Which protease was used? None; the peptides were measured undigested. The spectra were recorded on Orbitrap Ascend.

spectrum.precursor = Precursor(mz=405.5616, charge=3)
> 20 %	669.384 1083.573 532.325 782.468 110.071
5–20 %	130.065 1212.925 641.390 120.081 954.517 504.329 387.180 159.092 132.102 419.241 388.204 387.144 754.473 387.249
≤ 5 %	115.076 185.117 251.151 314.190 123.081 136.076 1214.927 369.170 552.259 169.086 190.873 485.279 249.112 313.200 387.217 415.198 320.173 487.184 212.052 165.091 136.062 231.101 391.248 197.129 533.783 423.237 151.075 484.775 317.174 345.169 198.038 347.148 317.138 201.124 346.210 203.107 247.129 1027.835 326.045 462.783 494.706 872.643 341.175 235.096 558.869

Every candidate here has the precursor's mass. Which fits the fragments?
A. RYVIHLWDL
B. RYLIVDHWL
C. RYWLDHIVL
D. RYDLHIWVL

Answer: A (RYVIHLWDL). The counts of b and y ions that match are 9 for A, 3 for B, 3 for C and 3 for D.

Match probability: 99%
Peak labels:
- imm. H, 110.071
- y1, 132.102
- imm. Y, 136.076
- imm. W, 159.092
- y2, 247.129
- IH internal, 251.151
- b2, 320.173
- a3, 391.248
- y3-18, 415.198
- b3, 419.241
- b7^2, 484.775
- a4, 504.329
- b4, 532.325
- b8-17^2, 533.783
- HLWD internal, 552.259
- a5, 641.390
- b5, 669.384
- a6, 754.473
- b6, 782.468
- b8, 1083.573